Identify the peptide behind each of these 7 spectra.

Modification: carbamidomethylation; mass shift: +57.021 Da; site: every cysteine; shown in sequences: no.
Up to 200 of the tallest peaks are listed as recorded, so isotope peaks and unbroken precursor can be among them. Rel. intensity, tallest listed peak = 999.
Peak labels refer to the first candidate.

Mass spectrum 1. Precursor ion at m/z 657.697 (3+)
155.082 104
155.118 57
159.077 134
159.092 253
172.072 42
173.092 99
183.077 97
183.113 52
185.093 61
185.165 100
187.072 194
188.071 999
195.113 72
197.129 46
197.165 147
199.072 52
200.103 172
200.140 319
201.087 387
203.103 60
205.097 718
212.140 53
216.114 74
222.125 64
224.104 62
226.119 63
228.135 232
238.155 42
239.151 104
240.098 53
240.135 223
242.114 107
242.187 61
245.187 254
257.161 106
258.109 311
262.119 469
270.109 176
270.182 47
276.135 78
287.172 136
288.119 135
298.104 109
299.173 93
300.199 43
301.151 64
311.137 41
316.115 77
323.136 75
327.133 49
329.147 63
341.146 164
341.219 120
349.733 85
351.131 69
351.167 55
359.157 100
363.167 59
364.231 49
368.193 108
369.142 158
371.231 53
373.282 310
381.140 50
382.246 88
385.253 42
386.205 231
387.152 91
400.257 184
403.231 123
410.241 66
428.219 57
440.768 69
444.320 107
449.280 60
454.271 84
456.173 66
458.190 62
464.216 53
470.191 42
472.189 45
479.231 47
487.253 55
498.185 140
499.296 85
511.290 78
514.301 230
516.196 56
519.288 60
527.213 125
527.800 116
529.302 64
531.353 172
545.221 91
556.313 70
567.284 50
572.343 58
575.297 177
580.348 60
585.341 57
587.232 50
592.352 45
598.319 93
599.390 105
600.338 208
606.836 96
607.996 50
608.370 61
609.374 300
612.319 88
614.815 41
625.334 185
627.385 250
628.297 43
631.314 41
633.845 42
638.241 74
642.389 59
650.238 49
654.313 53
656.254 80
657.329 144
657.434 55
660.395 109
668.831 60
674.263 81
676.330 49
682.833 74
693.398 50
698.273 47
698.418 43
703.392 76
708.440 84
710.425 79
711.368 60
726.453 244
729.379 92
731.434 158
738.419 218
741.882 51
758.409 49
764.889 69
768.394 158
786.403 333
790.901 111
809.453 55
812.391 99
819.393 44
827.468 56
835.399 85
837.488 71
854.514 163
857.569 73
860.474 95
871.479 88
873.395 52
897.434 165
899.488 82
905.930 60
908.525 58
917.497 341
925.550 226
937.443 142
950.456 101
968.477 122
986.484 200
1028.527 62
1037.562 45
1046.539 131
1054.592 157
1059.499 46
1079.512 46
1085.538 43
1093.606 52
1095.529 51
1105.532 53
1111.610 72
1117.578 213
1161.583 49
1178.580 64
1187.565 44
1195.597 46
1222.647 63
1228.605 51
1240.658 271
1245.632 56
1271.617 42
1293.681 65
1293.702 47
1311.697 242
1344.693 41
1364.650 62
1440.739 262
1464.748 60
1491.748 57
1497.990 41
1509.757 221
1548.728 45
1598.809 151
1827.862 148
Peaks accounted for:
917.497  y9
258.109  internal-AEG
373.282  y3
609.374  b5-H2O
1240.658  b11
1440.739  b13
245.187  y2
627.385  b5
726.453  b6
1311.697  b12
386.205  b3
514.301  b4
925.550  b8
240.135  b2-NH3
1509.757  b14-H2O
1117.578  y11
400.257  internal-SAKL
270.109  internal-AES-H2O
531.353  y5
854.514  b7
731.434  y7
1054.592  b9
1598.809  b15
287.172  internal-SAK
288.119  internal-AES
1046.539  y10
341.219  internal-IVQ
527.800  b9 2+
790.901  b15-H2O 2+
660.395  y6
298.104  internal-EGE-H2O
368.193  b3-H2O
444.320  y4
257.161  b2
599.390  a5
239.151  b2-H2O
359.157  internal-AESA
860.474  y8
299.173  internal-VQA
387.152  internal-AEGE
612.319  b11-NH3 2+
708.440  b6-H2O
454.271  b8-H2O 2+
899.488  y9-H2O
316.115  internal-EGE
1111.610  b10
837.488  b7-NH3
556.313  b10 2+
1293.681  b12-H2O
529.302  y15 3+
329.147  internal-QAE
1222.647  b11-H2O
1028.527  y10-H2O
185.093  b3-NH3 2+
519.288  b9-NH3 2+
642.389  y6-H2O
908.525  b8-NH3
1245.632  y12
371.231  internal-EKI
240.098  internal-AEG-H2O
1093.606  b10-H2O
1228.605  y12-NH3
1037.562  b9-NH3
614.815  y12-NH3 2+
311.137  internal-QAE-H2O
Candidate: KQEKIVQAEGEAESAKLL 99%
Formula: C85H147N23O30
Calculated monoisotopic mass: 1970.0684 Da
Matched intensity: 39%
Observed mass: 1970.069 Da
Termini: one end was not made by the enzyme

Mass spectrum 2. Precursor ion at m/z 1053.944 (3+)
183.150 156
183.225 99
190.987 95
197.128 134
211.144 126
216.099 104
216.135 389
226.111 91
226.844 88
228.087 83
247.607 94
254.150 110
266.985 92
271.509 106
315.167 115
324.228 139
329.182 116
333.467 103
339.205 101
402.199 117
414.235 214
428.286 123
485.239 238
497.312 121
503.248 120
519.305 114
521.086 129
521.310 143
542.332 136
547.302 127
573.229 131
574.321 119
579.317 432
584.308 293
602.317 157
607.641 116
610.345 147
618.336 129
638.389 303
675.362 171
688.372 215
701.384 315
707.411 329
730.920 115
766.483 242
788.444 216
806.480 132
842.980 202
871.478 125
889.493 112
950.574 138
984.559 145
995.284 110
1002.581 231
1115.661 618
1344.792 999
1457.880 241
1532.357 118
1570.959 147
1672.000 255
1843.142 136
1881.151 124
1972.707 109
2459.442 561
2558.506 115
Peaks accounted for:
1344.792  y12
2459.442  y24
579.317  y5
216.135  internal-SK
707.411  y6
701.384  b7
638.389  internal-PLLSQV
584.308  b6-H2O
1672.000  y15
1457.880  y13
485.239  b5-H2O
688.372  b15 2+
414.235  internal-KPST
842.980  b18-H2O 2+
602.317  b6
183.150  internal-IP-CO
1570.959  y14
324.228  internal-IIP
197.128  internal-VP
806.480  y7
547.302  b12-NH3 2+
211.144  internal-IP
428.286  internal-KTVV
503.248  b5
574.321  a6
402.199  b4
329.182  internal-LSQ
2558.506  y25
315.167  internal-SQV
216.099  internal-SQ
Candidate: DASKTVVPVVGGHAGITIIPLLSQVKPSTKF 90%
Formula: C145H243N37O41
Calculated monoisotopic mass: 3158.8067 Da
Matched intensity: 59%
Observed mass: 3158.810 Da
Termini: one end was not made by the enzyme

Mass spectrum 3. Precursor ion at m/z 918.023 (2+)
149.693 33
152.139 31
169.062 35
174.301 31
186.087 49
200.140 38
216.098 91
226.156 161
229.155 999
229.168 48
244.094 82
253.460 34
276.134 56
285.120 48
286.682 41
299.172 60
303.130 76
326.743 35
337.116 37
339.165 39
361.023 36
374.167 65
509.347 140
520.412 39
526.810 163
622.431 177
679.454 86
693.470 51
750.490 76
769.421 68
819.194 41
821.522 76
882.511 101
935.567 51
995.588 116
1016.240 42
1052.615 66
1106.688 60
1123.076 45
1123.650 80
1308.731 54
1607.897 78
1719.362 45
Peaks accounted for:
229.155  y2
622.431  internal-PKVALL
526.810  b11 2+
226.156  internal-PK
509.347  internal-PKVAL
995.588  b10
882.511  b9
216.098  internal-SQ
1123.650  b12
303.130  b3
769.421  b8
1052.615  b11
374.167  b4
299.172  internal-IGQ
1308.731  b15
186.087  internal-GQ
285.120  b3-H2O
Candidate: SSQAPKVALLGAAGGIGQPL 90%
Formula: C81H139N23O25
Calculated monoisotopic mass: 1834.0312 Da
Matched intensity: 67%
Observed mass: 1834.031 Da
Termini: one end was not made by the enzyme

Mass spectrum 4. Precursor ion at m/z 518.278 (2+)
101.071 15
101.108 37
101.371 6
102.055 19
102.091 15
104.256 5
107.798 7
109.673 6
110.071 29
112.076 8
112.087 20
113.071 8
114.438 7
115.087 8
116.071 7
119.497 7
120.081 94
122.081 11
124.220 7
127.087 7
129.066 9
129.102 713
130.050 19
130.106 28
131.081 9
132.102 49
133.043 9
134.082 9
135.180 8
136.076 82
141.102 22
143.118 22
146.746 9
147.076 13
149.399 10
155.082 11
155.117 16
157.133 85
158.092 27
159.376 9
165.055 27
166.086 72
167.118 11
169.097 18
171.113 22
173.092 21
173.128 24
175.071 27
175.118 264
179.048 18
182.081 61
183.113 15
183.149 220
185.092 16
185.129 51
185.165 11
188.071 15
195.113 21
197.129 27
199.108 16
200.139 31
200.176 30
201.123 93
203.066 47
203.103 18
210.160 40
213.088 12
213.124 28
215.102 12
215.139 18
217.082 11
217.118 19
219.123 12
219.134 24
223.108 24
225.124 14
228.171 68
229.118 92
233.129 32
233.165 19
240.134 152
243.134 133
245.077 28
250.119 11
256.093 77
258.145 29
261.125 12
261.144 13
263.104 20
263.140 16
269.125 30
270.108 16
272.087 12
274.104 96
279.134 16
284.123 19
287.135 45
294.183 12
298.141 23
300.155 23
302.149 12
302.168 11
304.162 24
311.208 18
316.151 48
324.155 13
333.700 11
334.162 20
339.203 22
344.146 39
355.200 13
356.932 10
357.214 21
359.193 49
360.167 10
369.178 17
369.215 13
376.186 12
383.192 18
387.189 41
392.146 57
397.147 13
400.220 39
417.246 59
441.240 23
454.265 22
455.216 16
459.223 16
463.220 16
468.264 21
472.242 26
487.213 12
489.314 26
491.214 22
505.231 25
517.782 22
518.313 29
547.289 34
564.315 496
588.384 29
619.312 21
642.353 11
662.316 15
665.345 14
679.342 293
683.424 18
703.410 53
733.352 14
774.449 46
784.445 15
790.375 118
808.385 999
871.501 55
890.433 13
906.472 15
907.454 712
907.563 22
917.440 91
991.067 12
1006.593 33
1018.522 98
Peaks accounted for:
808.385  y6
907.454  y7
564.315  y4
679.342  y5
175.118  y1
243.134  internal-LE
790.375  y6-H2O
120.081  immonium F
201.123  internal-VE-CO
229.118  internal-VE
228.171  b2
417.246  y3
392.146  internal-EDF
287.135  y2-NH3
210.160  b2-H2O
344.146  internal-VED
400.220  y3-NH3
101.108  a1
547.289  y4-NH3
200.176  a2
245.077  internal-ED
158.092  y1-NH3
472.242  b4
505.231  internal-EDFL
304.162  y2
491.214  internal-VEDF
339.203  b3-H2O
357.214  b3
619.312  b5
263.104  internal-DF
112.087  immonium R-NH3
102.055  immonium E
215.139  internal-LE-CO
455.216  b4-NH3
662.316  y5-NH3
225.124  internal-LE-H2O
890.433  y7-NH3
376.186  internal-DFL
217.082  internal-ED-CO
Candidate: KVEDFLER 99%
Formula: C46H74N12O15
Calculated monoisotopic mass: 1034.5397 Da
Matched intensity: 52%
Observed mass: 1034.541 Da
Termini: one end was not made by the enzyme

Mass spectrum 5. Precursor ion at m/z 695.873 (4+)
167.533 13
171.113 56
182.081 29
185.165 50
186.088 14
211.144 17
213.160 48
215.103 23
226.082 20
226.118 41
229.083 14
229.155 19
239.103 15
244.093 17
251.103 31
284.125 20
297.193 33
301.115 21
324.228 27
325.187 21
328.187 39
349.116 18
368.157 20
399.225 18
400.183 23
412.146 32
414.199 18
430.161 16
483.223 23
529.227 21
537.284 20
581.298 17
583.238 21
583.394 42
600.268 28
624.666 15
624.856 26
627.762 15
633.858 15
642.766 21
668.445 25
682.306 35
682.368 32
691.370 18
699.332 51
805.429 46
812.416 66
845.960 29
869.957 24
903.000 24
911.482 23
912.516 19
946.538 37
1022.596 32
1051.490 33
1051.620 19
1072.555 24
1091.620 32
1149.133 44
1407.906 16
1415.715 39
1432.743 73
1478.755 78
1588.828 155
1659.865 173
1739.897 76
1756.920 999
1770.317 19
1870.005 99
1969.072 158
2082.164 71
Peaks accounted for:
1756.920  y16
1659.865  y15
1969.072  y18
1588.828  y14
1870.005  y17
1739.897  y16-NH3
1432.743  y12
2082.164  y19
812.416  b8
171.113  b2
699.332  b7
185.165  internal-VI-CO
213.160  internal-VI
226.118  internal-PAG
1415.715  y12-NH3
328.187  internal-DVI
682.306  b7-NH3
1051.490  y9
600.268  b6
869.957  y16-H2O 2+
911.482  b9
400.183  internal-NADV
215.103  internal-DV
301.115  internal-NAD
583.238  b6-NH3
325.187  internal-PAGV
226.082  internal-EN-H2O
399.225  internal-ADVI
414.199  b4
691.370  p-H2O 4+
244.093  internal-EN
211.144  internal-IP
430.161  internal-ENAD
186.088  internal-NA
Candidate: AVENADVIVIPAGVPRKPGMTRDDLF 90%
Formula: C123H202N34O37S
Calculated monoisotopic mass: 2779.4691 Da
Matched intensity: 73%
Observed mass: 2779.463 Da
Termini: one end was not made by the enzyme

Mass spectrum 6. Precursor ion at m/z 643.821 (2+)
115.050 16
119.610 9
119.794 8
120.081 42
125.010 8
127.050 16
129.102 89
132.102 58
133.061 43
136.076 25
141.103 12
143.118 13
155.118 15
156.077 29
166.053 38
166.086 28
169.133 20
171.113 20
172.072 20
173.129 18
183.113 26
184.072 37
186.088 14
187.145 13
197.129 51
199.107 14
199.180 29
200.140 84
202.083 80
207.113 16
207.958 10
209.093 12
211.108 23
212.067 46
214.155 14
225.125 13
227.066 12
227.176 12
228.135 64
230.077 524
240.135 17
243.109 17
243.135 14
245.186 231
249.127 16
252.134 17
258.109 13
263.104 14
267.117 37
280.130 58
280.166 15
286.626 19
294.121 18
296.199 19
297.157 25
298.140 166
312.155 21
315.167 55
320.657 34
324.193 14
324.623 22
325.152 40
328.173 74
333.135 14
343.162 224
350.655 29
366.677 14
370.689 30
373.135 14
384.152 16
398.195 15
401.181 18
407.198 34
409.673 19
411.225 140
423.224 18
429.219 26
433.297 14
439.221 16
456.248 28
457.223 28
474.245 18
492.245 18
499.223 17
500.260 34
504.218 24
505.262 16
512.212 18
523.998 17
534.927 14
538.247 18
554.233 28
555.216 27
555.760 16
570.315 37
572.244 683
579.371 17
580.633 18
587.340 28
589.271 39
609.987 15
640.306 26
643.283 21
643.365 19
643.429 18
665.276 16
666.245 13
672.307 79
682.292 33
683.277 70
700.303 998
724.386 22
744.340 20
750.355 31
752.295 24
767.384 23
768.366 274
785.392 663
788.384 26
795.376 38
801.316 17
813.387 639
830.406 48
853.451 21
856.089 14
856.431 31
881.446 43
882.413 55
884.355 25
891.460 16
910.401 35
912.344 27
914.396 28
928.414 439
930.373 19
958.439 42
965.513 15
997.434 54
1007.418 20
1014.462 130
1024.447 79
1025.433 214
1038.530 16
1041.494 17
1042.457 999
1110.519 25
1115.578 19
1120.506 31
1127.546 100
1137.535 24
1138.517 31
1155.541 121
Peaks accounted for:
1042.457  b9
700.303  b6
572.244  b5
785.392  a7
813.387  b7
230.077  internal-N(+0.98)N
928.414  b8
245.186  y2
343.162  internal-IN(+0.98)N
1025.433  b9-NH3
1014.462  a9
1155.541  b10
1127.546  a10
200.140  internal-NL-CO
202.083  internal-N(+0.98)N-CO
1024.447  b9-H2O
672.307  a6
328.173  b3
683.277  b6-NH3
228.135  internal-NL
132.102  y1
795.376  b7-H2O
570.315  y5-NH3
910.401  b8-H2O
407.198  b7 2+
682.292  b6-H2O
1138.517  b10-NH3
350.655  b6 2+
554.233  b5-H2O
456.248  y4-H2O
587.340  y5
555.216  b5-NH3
1137.535  b10-H2O
172.072  b2
286.626  b5 2+
1115.578  y9
401.181  internal-RED
398.195  b7-H2O 2+
373.135  internal-EDQ
227.176  y2-H2O
Candidate: GNREDQIN(+0.98)NLL 95%
Formula: C52H87N17O21
Calculated monoisotopic mass: 1285.6262 Da
Matched intensity: 69%
Observed mass: 1285.627 Da

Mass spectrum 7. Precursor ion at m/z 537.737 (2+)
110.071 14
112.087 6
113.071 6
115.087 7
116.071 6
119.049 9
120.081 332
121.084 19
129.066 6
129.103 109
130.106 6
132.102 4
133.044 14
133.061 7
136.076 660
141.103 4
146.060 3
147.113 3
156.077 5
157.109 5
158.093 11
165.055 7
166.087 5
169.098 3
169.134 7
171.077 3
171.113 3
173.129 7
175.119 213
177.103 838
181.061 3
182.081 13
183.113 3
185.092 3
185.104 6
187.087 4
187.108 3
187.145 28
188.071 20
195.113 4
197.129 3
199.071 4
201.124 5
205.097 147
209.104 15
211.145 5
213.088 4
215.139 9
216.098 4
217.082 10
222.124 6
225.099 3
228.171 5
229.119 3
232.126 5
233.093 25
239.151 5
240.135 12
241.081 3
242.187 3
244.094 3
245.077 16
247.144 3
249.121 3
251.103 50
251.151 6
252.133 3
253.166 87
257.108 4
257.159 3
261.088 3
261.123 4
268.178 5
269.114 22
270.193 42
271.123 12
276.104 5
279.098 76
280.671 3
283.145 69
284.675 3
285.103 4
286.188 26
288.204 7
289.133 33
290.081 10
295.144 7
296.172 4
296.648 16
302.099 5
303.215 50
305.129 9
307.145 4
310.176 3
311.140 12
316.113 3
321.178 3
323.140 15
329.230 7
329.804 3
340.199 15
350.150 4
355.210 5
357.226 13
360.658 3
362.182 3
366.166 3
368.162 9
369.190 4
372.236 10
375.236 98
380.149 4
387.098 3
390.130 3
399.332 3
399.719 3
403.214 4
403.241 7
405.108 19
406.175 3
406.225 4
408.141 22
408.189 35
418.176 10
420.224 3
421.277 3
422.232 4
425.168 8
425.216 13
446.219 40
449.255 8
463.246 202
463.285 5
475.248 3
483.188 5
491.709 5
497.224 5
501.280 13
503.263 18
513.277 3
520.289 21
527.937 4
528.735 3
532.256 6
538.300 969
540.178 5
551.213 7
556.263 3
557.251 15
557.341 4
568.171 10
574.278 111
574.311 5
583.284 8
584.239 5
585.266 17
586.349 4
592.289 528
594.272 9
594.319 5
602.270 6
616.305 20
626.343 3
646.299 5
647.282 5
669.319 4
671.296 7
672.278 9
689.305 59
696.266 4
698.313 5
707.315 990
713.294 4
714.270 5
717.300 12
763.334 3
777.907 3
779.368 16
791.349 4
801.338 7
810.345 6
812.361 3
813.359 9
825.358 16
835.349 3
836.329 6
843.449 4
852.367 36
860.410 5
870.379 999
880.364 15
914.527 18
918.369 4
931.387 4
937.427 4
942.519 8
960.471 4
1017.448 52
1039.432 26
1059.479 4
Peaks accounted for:
870.379  y6
707.315  y5
177.103  a2
136.076  immonium Y
592.289  y4
120.081  immonium F
175.119  y1
463.246  y3
205.097  b2
574.278  y4-H2O
279.098  internal-YD
283.145  internal-FY-CO
689.305  y5-H2O
1017.448  y7
303.215  y2
251.103  internal-YD-CO
446.219  y3-NH3
852.367  y6-H2O
289.133  internal-CK
286.188  y2-NH3
408.141  internal-YDE
405.108  internal-DEC
121.084  immonium F isotope
296.648  y4 2+
245.077  internal-DE
133.044  immonium C(cam)
311.140  internal-FY
158.093  y1-NH3
418.176  internal-ECK
568.171  internal-YDEC
290.081  internal-EC
217.082  internal-DE-CO
368.162  b3
112.087  immonium R-NH3
157.109  y1-H2O
483.188  b4
187.087  b2-H2O
350.150  b3-H2O
528.735  p-H2O 2+
390.130  internal-YDE-H2O
387.098  internal-DEC-H2O
Candidate: GFYDECKR 99%
Formula: C46H67N13O15S
Calculated monoisotopic mass: 1073.4600 Da
Matched intensity: 71%
Observed mass: 1073.459 Da
Termini: one end was not made by the enzyme

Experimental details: Organism(s): Caenorhabditis elegans. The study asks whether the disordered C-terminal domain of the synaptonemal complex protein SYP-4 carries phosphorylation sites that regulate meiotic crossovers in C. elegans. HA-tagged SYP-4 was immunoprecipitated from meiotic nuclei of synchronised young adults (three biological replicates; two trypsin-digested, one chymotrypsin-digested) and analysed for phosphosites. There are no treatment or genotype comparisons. The digesting enzyme was chymotrypsin.